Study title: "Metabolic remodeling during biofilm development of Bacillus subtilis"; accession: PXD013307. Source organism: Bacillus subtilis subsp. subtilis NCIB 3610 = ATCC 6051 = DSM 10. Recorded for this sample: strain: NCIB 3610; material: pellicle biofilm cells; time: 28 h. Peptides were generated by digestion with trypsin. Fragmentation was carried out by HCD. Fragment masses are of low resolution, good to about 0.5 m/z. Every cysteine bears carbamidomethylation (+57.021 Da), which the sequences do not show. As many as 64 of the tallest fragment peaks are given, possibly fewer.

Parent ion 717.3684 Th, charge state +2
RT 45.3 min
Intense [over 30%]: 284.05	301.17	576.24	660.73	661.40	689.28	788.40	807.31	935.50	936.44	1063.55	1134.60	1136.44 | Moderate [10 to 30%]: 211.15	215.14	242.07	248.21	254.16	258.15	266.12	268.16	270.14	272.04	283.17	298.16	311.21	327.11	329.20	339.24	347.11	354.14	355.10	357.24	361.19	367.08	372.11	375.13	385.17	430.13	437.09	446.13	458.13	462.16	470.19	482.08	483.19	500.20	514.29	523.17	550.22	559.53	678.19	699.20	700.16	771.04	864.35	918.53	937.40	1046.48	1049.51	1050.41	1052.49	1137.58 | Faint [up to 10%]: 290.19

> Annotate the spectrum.
211.15  b2
270.14  a3
272.04  y2-H2O
290.19  y2
298.16  b3
367.08  b4-H2O
385.17  b4
437.09  y3
470.19  a5
550.22  y4
660.73  y11^2
678.19  y5
807.31  y6
1049.51  y8
1050.41  y8 iso1
1136.44  y9
1137.58  y9 iso1

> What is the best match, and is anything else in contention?
LPSSLEEQIFDR (prob. 99%)

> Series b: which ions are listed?
b2, b3 and b4.

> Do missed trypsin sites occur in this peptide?
None present.

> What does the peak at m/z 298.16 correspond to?
m/z: 298.16 | Ion: b3 | Description: the first 3 residues (LPS), charge 1+

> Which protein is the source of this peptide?
Citrate/2-methylcitrate synthase (mmgD, P45858), residues 169 to 180.